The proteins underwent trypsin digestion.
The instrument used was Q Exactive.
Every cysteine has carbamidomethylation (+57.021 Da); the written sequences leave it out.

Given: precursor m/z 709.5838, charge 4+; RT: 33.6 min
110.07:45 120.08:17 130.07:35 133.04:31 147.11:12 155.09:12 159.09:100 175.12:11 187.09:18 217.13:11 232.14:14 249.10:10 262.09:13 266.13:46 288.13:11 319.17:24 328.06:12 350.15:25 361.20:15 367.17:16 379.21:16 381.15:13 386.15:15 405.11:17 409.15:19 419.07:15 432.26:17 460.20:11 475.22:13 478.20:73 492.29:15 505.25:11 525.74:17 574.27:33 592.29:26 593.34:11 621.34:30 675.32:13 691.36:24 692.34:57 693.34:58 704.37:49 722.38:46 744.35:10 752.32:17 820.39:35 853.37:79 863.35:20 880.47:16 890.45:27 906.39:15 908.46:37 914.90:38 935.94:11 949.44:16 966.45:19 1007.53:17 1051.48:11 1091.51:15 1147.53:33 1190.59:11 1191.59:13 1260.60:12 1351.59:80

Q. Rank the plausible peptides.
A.
#1 HQLLETWVPDHQPCQICTCLSGR (99%)

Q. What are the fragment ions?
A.
- Imm-H, 110.07
- Imm-C(cam), 133.04
- Imm-W, 159.09
- y1, 175.12
- y2, 232.14
- b2-NH3, 249.10
- int CT, 262.09
- b2, 266.13
- y5-NH3++, 288.13
- y3, 319.17
- int PDH, 350.15
- b3-H2O, 361.20
- b3, 379.21
- int DHQ, 381.15
- int QPC, 386.15
- y4, 432.26
- y8-NH3++, 475.22
- int PDHQ, 478.20
- b4, 492.29
- y5, 592.29
- a5, 593.34
- b5, 621.34
- y6-H2O, 675.32
- y6, 693.34
- b6-H2O, 704.37
- b6, 722.38
- y7, 853.37
- a7, 880.47
- b7-H2O, 890.45
- y15-NH3++, 906.39
- b7, 908.46
- y15++, 914.90
- y8-NH3, 949.44
- y8, 966.45
- b8, 1007.53
- y11, 1351.59

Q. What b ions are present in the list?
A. b2, b3, b4, b5, b6, b7 and b8.

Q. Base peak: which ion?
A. You are looking at Imm-W at m/z 159.09, which corresponds to the immonium ion of tryptophan.